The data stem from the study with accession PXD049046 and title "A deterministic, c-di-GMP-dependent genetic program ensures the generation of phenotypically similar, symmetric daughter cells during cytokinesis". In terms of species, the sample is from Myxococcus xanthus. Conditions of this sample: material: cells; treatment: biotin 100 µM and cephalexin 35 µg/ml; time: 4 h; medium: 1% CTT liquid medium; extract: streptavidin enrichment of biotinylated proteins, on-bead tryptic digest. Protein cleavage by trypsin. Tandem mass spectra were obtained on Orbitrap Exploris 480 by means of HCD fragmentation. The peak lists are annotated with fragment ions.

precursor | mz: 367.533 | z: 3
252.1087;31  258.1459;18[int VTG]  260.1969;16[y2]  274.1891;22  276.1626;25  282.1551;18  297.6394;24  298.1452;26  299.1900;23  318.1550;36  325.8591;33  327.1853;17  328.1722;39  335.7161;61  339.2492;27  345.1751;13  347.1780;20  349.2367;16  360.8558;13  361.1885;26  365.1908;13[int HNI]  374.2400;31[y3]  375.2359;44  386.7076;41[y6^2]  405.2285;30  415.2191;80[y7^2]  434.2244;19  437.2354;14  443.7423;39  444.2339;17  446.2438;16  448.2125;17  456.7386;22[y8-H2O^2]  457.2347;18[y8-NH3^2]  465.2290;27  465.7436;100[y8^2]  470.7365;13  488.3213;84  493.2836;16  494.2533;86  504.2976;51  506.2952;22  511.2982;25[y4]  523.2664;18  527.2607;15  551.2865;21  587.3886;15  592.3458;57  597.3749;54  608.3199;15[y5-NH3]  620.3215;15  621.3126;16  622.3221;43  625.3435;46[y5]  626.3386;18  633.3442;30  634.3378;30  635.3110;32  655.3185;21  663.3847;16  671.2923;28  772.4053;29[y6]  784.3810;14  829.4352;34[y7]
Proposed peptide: AVTGFNHNIK 0.99
Modified residues: none | Formula: C49H77N15O14 | Theoretical neutral mass: 1099.5774 Da | Intensity explained: 26% | Backbone bonds with an ion: 7 of 9 | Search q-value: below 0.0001 | From protein: Nickel-dependent hydrogenase large subunit (BHS09_28770, A0A4Y6DNH4) | Species: Myxococcus xanthus | Precursor neutral mass: 1099.577 Da | Residues the ladder does not order: A1-V2, I9-K10
Looks chimeric with: RGNHEVMVR, 3+, precursor 366.53. Ions: y2 274.1891, b3 328.1722, y3 405.2285, b4 465.2290, y4 504.2976